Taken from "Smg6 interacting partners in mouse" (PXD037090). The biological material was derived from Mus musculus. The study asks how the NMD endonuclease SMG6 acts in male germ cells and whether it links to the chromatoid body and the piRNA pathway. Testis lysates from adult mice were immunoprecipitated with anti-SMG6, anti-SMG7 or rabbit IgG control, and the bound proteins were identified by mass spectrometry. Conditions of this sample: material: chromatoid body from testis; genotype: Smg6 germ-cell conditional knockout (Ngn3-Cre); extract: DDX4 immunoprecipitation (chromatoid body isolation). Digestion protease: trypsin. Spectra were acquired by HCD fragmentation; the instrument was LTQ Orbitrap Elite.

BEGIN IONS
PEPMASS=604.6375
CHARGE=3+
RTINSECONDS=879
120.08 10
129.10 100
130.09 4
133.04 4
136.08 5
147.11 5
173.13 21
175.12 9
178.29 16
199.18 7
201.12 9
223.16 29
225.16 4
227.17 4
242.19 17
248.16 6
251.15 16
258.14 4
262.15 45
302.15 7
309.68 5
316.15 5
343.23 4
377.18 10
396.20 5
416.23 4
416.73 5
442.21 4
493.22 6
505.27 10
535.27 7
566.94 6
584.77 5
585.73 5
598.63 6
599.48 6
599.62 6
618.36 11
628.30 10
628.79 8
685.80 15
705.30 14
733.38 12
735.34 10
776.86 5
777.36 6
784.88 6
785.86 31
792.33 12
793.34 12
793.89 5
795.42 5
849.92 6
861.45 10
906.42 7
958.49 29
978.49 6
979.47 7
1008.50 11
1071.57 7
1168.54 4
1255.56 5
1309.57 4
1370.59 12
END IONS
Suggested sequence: LKTVDSC(+57.02)FQDLKDSR (firm)
Precursor error: +1.3 ppm | Bonds covered: 14 of 14 | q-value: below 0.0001 | From protein: Leucine zipper transcription factor-like protein 1 (Lztfl1, Q9JHQ5) | Organism: Mus musculus | Neutral mass: 1810.891 Da | Order not shown by the fragments: none
Annotation: 120.08 Imm-F, 133.04 Imm-C(cam), 175.12 y1, 225.16 b2-17, 242.19 b2, 262.15 y2, 309.68 y5^2+, 316.15 internal TVD, 343.23 b3, 377.18 y3, 505.27 y4, 566.94 y14^3+, 584.77 y9^2+, 598.63 p-18^3+, 618.36 y5, 628.30 y10^2+, 685.80 y11^2+, 733.38 y6, 735.34 y12^2+, 776.86 y13-18^2+, 777.36 y13-18^2+ 13C, 785.86 y13^2+, 849.92 y14^2+, 861.45 y7, 1008.50 y8, 1168.54 y9, 1255.56 y10, 1370.59 y11
Probable co-eluting peptide: HIYFITGETK/2 at m/z 604.82, with 147.11 y1, 248.16 y2, 251.15 b2, 535.27 y5, 795.42 y7, 958.49 y8, 1071.57 y9